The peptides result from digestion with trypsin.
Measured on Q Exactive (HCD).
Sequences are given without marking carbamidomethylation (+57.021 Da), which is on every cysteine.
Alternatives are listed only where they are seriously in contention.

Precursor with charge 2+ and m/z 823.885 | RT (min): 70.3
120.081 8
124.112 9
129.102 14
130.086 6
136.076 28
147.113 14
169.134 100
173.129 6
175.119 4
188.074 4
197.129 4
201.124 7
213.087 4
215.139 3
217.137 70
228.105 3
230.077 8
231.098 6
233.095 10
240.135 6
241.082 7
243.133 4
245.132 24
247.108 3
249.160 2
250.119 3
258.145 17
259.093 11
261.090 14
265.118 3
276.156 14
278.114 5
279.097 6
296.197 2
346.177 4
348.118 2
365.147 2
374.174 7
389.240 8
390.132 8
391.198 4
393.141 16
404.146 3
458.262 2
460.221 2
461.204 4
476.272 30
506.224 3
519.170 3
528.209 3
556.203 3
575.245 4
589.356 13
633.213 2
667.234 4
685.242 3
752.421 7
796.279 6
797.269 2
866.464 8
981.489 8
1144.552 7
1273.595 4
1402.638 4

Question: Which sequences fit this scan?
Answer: LMEEYDNYLSIEK, 0.99

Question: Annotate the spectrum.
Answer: 147.113: y1; 276.156: y2; 389.240: y3; 476.272: y4; 589.356: y5; 752.421: y6; 866.464: y7; 981.489: y8; 1144.552: y9; 1273.595: y10; 1402.638: y11; 245.132: b2; 374.174: b3; 129.102: y1-H2O; 130.086: y1-NH3; 258.145: y2-H2O; 458.262: y4-H2O; 217.137: a2; 346.177: a3; 173.129: internal LS-CO; 201.124: internal LS; 215.139: internal IE-CO; 230.077: internal DN; 231.098: internal EE-CO; 233.095: internal ME-CO; 241.082: internal EE-H2O; 243.133: internal IE; 250.119: internal NY-CO; 259.093: internal EE; 261.090: internal ME; 278.114: internal NY; 279.097: internal YD; 390.132: internal MEE; 391.198: internal NYL; 393.141: internal YDN; 506.224: internal DNYL; 556.203: internal YDNY; 136.076: immonium Y

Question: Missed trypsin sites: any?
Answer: There are none.

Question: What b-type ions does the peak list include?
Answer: b2 and b3.

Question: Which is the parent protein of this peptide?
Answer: Peptide chain release factor 1 (prfA, Q73JU6), residues 44 to 56.